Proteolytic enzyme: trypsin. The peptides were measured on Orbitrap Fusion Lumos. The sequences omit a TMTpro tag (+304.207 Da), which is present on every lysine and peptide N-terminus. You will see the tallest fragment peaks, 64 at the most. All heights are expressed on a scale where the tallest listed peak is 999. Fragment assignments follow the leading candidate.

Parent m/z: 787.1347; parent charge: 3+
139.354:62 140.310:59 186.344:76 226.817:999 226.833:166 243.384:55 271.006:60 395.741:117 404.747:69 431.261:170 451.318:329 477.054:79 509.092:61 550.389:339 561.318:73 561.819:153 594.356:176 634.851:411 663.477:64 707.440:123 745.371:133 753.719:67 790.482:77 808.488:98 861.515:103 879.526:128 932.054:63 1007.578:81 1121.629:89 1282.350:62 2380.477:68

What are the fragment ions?
y_1 (451.318); y_2 (550.389); y_3 (663.477); b_3 (594.356); b_4 (707.440); b_5 (808.488); b_6 (879.526); b_7 (1007.578); b_8 (1121.629); b_5-H2O (790.482); b_6-H2O (861.515)

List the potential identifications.
  FAALTAQNFISDLLVK, probability 99%

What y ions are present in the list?
y1, y2 and y3.

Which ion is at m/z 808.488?
m/z 808.488: b_5, the first 5 residues (FAALT), charge 1+.

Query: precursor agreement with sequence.
The expected m/z is 787.1342, making the error +0.6 ppm.